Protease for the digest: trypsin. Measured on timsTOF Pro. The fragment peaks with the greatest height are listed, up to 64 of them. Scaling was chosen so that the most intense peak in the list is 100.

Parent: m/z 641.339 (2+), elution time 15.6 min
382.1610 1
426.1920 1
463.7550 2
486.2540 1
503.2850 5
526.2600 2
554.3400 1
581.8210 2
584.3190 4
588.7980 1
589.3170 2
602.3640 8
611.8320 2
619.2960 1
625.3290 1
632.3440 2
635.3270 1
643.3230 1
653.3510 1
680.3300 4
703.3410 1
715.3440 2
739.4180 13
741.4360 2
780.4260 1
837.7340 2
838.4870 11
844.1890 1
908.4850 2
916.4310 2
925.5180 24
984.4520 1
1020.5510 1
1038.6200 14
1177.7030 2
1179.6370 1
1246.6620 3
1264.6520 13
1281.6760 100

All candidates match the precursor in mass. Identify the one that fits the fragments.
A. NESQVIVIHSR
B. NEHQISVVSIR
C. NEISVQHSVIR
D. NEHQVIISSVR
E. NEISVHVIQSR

Best fit: E

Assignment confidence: confident
Fragment matches:
925.5180	y8
1038.6200	y9
739.4180	y6
838.4870	y7
602.3640	y5
503.2850	y4
680.3300	b6
584.3190	y10²⁺
526.2600	b5-NH3
632.3440	prec-H2O²⁺
908.4850	y8-NH3
426.1920	b4-H2O
1020.5510	b9